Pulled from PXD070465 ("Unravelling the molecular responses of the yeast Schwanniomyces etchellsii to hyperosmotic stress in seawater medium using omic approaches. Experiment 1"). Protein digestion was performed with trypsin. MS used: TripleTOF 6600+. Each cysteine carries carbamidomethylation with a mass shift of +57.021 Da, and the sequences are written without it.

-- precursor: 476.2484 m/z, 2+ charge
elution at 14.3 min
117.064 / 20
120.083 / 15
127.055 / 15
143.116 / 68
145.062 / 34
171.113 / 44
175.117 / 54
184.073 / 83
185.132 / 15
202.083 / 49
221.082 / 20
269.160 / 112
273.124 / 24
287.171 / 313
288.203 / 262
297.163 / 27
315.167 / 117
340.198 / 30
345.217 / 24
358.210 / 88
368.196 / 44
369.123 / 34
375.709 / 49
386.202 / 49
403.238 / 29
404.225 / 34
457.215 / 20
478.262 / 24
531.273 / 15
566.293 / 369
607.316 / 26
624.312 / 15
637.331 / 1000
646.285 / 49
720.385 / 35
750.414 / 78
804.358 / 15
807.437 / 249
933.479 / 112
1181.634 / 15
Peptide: GSGIAYDIR
Probability correct: 0.99
Lower-ranked matches: n/a
PTMs: none; Formula: C41H66N12O14; Monoisotopic mass: 950.4821 Da; Intensity explained: 83%; Cleavages seen: 6 of 8; Measured neutral mass: 950.482 Da; Stretches of unproven order: G1-S2, Y6-D7
Ion assignments:
m/z 175.12: y1
m/z 288.20: y2
m/z 566.29: y4
m/z 637.33: y5
m/z 750.41: y6
m/z 375.71: y6++
m/z 807.44: y7
m/z 404.23: y7++
m/z 145.06: b2
m/z 202.08: b3
m/z 315.17: b4
m/z 386.20: b5
m/z 184.07: b3-H2O
m/z 368.20: b5-H2O
m/z 646.29: b7-H2O
m/z 117.06: a2
m/z 287.17: a4
m/z 358.21: a5
m/z 143.12: internal-GI-CO
m/z 171.11: internal-GI